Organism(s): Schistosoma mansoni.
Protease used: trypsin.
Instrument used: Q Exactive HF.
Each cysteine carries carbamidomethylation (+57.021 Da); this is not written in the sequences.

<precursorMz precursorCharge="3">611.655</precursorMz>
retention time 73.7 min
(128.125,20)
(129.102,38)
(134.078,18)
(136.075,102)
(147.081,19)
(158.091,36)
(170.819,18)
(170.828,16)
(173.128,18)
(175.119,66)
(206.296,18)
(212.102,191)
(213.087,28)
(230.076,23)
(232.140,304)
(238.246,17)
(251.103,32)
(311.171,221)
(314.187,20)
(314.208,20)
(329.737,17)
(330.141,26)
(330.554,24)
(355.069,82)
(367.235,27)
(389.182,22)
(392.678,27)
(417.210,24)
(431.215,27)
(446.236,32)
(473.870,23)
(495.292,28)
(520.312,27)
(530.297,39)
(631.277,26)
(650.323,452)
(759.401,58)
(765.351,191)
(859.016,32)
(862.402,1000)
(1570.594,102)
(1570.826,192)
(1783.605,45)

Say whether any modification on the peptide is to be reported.
No.

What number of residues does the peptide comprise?
Its length is 17 residues.

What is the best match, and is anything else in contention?
YSILAPNVIPDGFVDGR, 0.99

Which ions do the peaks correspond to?
y1 (175.119), y2 (232.140), y4 (446.236), y6 (650.323), y7 (765.351), y8 (862.402), b2 (251.103), b7 (759.401), y1-NH3 (158.091), y3-NH3 (330.141), b5-H2O (530.297), internal PN (212.102), internal PD (213.087), internal PNV (311.171), internal SIL (314.208), imm Y (136.075)

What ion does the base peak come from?
m/z 862.402 is due to y8, that is, the last 8 residues (PDGFVDGR), charge 1+.

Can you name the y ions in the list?
y1, y2, y4, y6, y7 and y8.

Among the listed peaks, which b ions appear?
b2 and b7.

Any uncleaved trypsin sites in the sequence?
Missed cleavages: none.